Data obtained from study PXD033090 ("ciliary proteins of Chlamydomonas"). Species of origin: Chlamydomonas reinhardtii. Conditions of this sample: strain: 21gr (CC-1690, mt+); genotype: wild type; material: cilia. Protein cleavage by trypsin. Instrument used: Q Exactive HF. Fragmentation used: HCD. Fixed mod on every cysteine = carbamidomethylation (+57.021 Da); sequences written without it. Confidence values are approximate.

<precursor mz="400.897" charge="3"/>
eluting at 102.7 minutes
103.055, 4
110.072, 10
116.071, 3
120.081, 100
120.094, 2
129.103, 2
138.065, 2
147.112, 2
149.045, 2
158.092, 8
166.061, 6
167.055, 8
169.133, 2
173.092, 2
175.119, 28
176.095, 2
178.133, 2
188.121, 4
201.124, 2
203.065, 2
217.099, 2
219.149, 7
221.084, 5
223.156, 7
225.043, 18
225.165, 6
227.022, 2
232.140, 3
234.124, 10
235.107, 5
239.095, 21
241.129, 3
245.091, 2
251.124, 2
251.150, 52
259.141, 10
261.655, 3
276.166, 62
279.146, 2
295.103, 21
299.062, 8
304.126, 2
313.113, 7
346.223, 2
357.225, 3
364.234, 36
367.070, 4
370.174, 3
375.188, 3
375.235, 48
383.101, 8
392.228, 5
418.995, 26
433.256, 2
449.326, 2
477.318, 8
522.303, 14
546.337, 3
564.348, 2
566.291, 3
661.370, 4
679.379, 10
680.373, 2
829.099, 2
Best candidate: LHLLSDFVTR (0.99)
Mods: none; Molecular formula: C55H89N15O15; Share of listed intensity explained: 65%; Backbone bonds with an ion: 8 of 9; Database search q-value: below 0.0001; From protein: AAA+ ATPase domain-containing protein (CHLRE_14g627576v5, A0A2K3CYE9); Species: Chlamydomonas reinhardtii; Observed mass: 1199.669 Da
Labelled peaks:
103.055, 4 <none>
110.072, 10 <immonium H>
116.071, 3 <none>
120.081, 100 <immonium F>
120.094, 2 <none>
129.103, 2 <none>
138.065, 2 <none>
147.112, 2 <none>
149.045, 2 <none>
158.092, 8 <y1-NH3>
166.061, 6 <none>
167.055, 8 <none>
169.133, 2 <none>
173.092, 2 <none>
175.119, 28 <y1>
176.095, 2 <none>
178.133, 2 <none>
188.121, 4 <y3²⁺>
201.124, 2 <int(LS)>
203.065, 2 <int(SD)>
217.099, 2 <none>
219.149, 7 <none>
221.084, 5 <none>
223.156, 7 <a2>
225.043, 18 <none>
225.165, 6 <none>
227.022, 2 <none>
232.140, 3 <none>
234.124, 10 <none>
235.107, 5 <none>
239.095, 21 <none>
241.129, 3 <none>
245.091, 2 <none>
251.124, 2 <none>
251.150, 52 <b2>
259.141, 10 <y2-NH3>
261.655, 3 <y4²⁺>
276.166, 62 <y2>
279.146, 2 <none>
295.103, 21 <none>
299.062, 8 <none>
304.126, 2 <none>
313.113, 7 <none>
346.223, 2 <b3-H2O>
357.225, 3 <y3-H2O>
364.234, 36 <b3>
367.070, 4 <none>
370.174, 3 <none>
375.188, 3 <none>
375.235, 48 <y3>
383.101, 8 <none>
392.228, 5 <none>
418.995, 26 <none>
433.256, 2 <none>
449.326, 2 <a4>
477.318, 8 <b4>
522.303, 14 <y4>
546.337, 3 <b5-H2O>
564.348, 2 <b5>
566.291, 3 <none>
661.370, 4 <b6-H2O>
679.379, 10 <b6>
680.373, 2 <none>
829.099, 2 <none>